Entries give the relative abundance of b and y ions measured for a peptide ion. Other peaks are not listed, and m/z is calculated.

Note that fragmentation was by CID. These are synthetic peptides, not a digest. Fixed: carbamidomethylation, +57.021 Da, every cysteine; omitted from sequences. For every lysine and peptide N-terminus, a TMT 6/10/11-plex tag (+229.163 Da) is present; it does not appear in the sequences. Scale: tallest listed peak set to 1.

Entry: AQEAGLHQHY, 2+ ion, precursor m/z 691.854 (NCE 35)
301.207 (0.10) b1
319.140 (0.21) y2
377.685 (0.01) y6 2+
429.266 (0.11) b2
447.199 (0.04) y3
468.759 (0.10) b7 2+
477.725 (0.14) y8 2+
532.788 (0.47) b8 2+
541.754 (0.06) y9 2+
558.308 (0.24) b3
584.258 (0.14) y4
601.317 (1.00) b9 2+
629.346 (0.10) b4
686.367 (0.02) b5
754.363 (0.03) y6
799.451 (0.27) b6
825.400 (0.08) y7
936.510 (0.39) b7
954.443 (0.03) y8
1064.569 (0.49) b8
1082.501 (0.01) y9

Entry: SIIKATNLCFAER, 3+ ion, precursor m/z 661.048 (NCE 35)
317.202 (0.20) b1
375.199 (0.05) y3
430.286 (0.24) b2
450.818 (0.39) b4 2+
486.336 (0.34) b5 2+
505.740 (0.10) y8 2+
522.267 (0.20) y4
536.860 (0.37) b6 2+
543.370 (0.22) b3
593.882 (0.68) b7 2+
650.424 (0.32) b8 2+
682.298 (0.17) y5
719.887 (0.37) y10 2+
730.439 (1.00) b9 2+
776.429 (0.44) y11 2+
795.382 (0.27) y6
803.973 (0.34) b10 2+
832.971 (0.44) y12 2+
839.492 (0.78) b11 2+
900.628 (0.05) b4
904.013 (0.90) b12 2+
909.425 (0.20) y7
971.665 (0.02) b5
1010.472 (0.24) y8
1081.510 (0.27) y9
1299.840 (0.02) b8

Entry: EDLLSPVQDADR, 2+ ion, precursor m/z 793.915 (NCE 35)
359.213 (0.21) b1
361.183 (0.36) y3
400.698 (0.05) y7 2+
474.240 (1.00) b2
476.210 (0.06) y4
557.299 (0.02) y10 2+
587.324 (0.42) b3
604.269 (0.06) y5
614.812 (0.02) y11 2+
700.408 (0.64) b4
703.337 (0.03) y6
787.440 (0.05) b5
800.390 (0.16) y7
884.493 (0.06) b6
887.422 (0.48) y8
983.561 (0.16) b7
1000.506 (0.33) y9
1111.620 (0.17) b8
1113.590 (0.90) y10
1226.647 (0.51) b9
1228.617 (0.24) y11
1297.684 (0.04) b10
1412.711 (0.37) b11

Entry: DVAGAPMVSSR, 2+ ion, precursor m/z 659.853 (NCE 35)
262.151 (0.03) y2
345.197 (1.00) b1
349.183 (0.05) y3
444.266 (0.48) b2
448.251 (0.05) y4
487.758 (0.06) y10 2+
515.303 (0.37) b3
572.324 (0.44) b4
579.292 (0.02) y5
643.361 (0.99) b5
676.345 (0.44) y6
740.414 (0.04) b6
747.382 (0.12) y7
804.403 (0.53) y8
871.455 (0.38) b7
875.440 (0.75) y9
970.523 (0.25) b8
974.509 (0.62) y10
1057.555 (0.07) b9
1144.587 (0.08) b10